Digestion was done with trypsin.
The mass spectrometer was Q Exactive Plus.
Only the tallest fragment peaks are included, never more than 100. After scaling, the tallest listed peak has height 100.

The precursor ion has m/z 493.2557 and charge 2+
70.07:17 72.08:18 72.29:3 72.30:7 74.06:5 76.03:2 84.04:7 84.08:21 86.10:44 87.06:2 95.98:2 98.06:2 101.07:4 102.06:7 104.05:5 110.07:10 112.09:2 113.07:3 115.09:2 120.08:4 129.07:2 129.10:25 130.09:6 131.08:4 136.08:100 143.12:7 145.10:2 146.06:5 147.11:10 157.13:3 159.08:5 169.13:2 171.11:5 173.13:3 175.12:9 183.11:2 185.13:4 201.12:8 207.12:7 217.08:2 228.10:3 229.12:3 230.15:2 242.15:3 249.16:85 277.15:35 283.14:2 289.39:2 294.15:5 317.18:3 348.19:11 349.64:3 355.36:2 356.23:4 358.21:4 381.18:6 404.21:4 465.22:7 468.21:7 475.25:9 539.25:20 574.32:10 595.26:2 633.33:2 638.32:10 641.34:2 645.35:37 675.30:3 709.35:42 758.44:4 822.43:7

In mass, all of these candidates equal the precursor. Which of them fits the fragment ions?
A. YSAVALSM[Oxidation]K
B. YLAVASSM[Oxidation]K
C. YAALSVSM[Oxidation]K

B, YLAVASSM[Oxidation]K. How many b and y ions match? 4 for A, 10 for B and 4 for C.

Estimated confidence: 99%
Explained peaks: 147.11 [y1], 294.15 [y2], 381.18 [y3], 468.21 [y4], 539.25 [y5], 638.32 [y6], 709.35 [y7], 822.43 [y8], 277.15 [b2], 348.19 [b3], 129.10 [y1-H2O], 130.09 [y1-NH3], 230.15 [y2-CH4SO], 317.18 [y3-CH4SO], 404.21 [y4-CH4SO], 475.25 [y5-CH4SO], 645.35 [y7-CH4SO], 758.44 [y8-CH4SO], 249.16 [a2], 131.08 [int(AS-CO)], 143.12 [int(AV-CO)], 157.13 [int(LA-CO)], 159.08 [int(AS)], 171.11 [int(AV)], 185.13 [int(LA)], 242.15 [int(AVA)], 72.08 [imm V], 84.08 [imm K-NH3], 86.10 [imm L/I], 104.05 [imm M], 136.08 [imm Y]